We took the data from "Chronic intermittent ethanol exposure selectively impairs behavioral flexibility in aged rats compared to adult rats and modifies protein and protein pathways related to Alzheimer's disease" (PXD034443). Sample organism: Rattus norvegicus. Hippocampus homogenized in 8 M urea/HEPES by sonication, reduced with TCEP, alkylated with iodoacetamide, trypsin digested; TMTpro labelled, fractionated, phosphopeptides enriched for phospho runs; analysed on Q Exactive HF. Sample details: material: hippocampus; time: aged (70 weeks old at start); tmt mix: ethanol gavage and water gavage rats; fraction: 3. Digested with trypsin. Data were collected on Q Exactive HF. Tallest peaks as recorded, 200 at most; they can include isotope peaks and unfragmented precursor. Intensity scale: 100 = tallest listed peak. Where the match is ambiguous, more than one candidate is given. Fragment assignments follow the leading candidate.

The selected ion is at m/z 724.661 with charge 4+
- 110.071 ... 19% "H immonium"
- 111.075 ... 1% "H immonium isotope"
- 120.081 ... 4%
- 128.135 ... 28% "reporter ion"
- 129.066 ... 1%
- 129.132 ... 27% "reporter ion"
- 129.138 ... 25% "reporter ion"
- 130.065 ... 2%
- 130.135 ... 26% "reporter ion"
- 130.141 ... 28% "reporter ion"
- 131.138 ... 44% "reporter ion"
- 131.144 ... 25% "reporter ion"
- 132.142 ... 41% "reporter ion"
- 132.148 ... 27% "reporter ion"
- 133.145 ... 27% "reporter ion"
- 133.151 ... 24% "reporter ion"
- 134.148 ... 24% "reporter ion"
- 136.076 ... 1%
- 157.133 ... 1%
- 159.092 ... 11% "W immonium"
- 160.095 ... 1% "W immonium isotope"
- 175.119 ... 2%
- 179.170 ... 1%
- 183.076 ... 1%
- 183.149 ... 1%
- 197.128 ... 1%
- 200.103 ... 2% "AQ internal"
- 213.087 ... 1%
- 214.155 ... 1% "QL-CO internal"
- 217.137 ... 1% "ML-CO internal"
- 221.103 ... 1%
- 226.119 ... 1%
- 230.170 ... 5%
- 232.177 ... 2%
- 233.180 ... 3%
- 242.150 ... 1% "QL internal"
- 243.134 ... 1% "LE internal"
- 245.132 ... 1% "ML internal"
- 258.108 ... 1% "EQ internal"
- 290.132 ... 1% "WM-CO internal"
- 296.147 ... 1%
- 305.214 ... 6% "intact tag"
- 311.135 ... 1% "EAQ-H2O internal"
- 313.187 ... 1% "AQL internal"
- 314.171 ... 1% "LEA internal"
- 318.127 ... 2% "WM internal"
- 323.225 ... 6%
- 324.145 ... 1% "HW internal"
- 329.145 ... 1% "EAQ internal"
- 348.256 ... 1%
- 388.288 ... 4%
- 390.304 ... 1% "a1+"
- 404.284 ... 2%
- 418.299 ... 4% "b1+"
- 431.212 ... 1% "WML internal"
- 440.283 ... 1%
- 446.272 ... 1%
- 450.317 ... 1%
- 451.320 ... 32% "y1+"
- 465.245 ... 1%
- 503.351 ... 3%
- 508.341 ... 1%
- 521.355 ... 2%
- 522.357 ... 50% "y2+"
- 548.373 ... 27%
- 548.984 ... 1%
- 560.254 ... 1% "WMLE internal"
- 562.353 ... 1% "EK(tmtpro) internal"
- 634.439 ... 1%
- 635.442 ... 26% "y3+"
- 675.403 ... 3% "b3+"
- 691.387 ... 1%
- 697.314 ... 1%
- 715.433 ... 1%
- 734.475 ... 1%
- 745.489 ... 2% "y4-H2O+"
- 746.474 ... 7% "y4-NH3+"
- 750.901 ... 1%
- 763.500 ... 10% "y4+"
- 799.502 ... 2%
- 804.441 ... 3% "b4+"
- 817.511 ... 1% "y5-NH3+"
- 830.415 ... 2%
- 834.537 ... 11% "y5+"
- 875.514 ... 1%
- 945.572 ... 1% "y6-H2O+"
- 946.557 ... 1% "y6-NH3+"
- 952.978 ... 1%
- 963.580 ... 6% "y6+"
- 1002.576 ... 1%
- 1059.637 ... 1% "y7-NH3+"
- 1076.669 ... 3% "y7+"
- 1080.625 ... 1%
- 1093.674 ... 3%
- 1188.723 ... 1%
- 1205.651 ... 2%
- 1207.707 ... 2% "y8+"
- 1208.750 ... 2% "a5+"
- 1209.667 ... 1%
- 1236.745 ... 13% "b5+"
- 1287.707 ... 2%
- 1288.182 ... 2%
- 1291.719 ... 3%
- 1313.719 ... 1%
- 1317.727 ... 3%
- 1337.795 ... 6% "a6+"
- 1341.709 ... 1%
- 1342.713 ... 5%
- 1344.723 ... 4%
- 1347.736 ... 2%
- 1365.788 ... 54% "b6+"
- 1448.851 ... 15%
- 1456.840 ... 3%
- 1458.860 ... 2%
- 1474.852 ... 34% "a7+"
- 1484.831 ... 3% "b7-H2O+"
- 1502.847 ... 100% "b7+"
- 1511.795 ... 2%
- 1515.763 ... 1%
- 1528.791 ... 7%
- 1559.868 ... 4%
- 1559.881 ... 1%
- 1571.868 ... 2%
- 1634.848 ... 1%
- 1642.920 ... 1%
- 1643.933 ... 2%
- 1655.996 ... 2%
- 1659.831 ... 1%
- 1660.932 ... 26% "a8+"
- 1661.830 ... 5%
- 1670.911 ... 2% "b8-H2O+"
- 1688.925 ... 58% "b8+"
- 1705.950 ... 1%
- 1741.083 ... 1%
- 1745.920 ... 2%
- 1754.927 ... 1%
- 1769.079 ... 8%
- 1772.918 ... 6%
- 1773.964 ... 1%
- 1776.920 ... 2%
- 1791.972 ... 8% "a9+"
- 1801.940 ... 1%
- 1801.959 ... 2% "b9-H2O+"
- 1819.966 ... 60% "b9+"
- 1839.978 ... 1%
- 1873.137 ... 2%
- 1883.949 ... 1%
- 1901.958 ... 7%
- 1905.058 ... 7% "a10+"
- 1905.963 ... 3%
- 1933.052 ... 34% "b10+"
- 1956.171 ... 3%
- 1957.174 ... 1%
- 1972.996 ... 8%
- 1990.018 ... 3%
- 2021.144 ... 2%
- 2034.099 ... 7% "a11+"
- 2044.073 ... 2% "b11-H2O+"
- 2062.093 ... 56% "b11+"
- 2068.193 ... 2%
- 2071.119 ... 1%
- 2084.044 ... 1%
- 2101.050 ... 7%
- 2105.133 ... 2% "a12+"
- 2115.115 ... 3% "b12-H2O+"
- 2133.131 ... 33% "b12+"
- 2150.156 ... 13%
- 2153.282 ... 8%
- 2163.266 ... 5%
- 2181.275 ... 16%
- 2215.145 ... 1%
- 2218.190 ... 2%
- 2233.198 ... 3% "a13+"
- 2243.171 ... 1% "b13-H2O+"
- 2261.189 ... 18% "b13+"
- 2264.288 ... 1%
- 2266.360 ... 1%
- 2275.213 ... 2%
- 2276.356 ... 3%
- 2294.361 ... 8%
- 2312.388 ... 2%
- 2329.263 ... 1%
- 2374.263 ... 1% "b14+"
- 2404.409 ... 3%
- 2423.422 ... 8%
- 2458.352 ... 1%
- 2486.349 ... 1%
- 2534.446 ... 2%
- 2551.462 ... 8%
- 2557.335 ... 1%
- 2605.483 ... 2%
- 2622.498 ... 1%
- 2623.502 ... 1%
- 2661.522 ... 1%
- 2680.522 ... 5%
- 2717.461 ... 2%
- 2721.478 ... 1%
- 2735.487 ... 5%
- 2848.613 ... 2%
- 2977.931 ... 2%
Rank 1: (tmtpro)-LEQEK(tmtpro)EHWMLEAQLAK(tmtpro)
Posterior probability: 99%
PTMs: a TMTpro tag on the N-terminus, a TMTpro tag on K5 and a TMTpro tag on K16; Theoretical neutral mass: 2894.6146 Da; Bond coverage: 14 of 15; Taxon: Rattus norvegicus; Precursor neutral mass: 2894.615 Da; Order not fixed by the main ion series: E2-Q3